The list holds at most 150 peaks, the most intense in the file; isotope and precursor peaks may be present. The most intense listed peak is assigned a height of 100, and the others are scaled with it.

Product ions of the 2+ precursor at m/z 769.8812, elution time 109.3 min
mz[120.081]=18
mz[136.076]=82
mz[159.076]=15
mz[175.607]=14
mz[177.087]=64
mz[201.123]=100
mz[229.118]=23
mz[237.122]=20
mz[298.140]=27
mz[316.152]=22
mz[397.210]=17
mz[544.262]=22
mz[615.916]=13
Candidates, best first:
  DISVEIVNVETYTG	0.90
Chemical formula: C67H107N15O26; Monoisotopic mass: 1537.7512 Da; Mass error: -2.2 ppm; Explained intensity: 85%; Bond coverage: 4 of 13; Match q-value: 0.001; Stretches of unproven order: D1-I2, V4-E5, I6-Y12, T13-G14
Peak identities:
- 201.123: a2
- 136.076: imm. Y
- 177.087: y2
- 298.140: b3-18
- 229.118: b2
- 544.262: b5
- 316.152: b3
- 397.210: b4-18
- 159.076: y2-18

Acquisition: The sample was prepared from Microbacterium sp. Sample conditions: strain: HG3. Protein digestion was performed with trypsin. The instrument in this experiment was Q Exactive HF.